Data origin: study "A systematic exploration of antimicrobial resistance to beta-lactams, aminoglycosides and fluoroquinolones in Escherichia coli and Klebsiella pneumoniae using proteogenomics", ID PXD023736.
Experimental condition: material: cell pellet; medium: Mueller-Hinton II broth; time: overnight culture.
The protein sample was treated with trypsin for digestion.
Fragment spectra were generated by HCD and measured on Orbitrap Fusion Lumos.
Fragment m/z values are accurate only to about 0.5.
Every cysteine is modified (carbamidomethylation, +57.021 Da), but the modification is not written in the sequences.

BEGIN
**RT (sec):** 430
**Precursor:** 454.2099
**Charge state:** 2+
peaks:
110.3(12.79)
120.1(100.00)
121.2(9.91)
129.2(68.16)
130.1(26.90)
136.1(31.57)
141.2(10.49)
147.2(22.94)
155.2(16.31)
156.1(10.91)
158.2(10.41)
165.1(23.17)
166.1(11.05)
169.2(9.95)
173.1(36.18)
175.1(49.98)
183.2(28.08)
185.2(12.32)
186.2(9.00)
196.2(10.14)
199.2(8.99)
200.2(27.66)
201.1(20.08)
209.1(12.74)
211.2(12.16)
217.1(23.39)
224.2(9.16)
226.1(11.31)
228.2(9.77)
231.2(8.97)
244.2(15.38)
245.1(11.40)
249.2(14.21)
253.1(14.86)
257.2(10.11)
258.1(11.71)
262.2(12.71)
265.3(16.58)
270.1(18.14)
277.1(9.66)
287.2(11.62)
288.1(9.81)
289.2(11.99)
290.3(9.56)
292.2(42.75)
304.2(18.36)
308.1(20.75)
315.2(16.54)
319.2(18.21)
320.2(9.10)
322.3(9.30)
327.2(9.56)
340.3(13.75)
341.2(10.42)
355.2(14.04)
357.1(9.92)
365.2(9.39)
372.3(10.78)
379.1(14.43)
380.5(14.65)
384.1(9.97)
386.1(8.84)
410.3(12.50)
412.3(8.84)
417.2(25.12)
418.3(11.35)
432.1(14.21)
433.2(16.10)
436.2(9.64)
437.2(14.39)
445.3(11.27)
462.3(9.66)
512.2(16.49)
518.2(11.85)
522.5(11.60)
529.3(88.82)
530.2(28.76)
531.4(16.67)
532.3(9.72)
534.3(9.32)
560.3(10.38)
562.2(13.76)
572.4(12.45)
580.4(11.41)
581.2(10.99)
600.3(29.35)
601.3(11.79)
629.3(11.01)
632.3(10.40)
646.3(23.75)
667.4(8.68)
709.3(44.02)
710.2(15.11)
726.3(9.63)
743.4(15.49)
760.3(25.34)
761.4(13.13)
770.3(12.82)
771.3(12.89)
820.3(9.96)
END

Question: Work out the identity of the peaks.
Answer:
* 175.1 = y1
* 262.2 = y2
* 319.2 = y3
* 529.3 = y5
* 600.3 = y6
* 760.3 = y7
* 308.1 = b2
* 379.1 = b3
* 646.3 = b6
* 244.2 = y2-H2O
* 120.1 = a1
* 445.3 = prec-H2O++
* 530.2 = y5 isotope
* 601.3 = y6 isotope
* 761.4 = y7 isotope

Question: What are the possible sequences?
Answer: M[Oxidation]CAPLGSR
Confidence in the match: 99%

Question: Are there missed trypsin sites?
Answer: No missed cleavages.